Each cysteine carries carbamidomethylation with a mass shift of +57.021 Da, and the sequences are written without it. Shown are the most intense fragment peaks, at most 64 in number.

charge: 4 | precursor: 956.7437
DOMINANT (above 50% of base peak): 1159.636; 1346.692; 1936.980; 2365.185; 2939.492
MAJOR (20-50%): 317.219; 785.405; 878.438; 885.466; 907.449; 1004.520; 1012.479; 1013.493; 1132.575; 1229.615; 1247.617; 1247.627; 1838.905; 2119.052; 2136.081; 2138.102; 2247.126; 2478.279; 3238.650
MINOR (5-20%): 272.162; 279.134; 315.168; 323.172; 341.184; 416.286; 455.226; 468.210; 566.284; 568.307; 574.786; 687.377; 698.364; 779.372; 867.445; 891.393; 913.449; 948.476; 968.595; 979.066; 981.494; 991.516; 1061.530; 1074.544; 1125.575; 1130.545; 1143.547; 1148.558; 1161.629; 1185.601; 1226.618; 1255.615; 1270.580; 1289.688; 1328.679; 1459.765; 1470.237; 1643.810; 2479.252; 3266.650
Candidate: not identified
Neutral mass: 3822.946 Da

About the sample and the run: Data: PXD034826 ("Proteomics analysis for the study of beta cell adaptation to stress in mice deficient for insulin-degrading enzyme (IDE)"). In terms of species, the sample is from Mus musculus. Sample details: strain: NOD; material: pancreatic islets. The proteins were cleaved with trypsin. Measured on timsTOF. Fragments with a clear isotope pattern were recalculated as singly charged ions.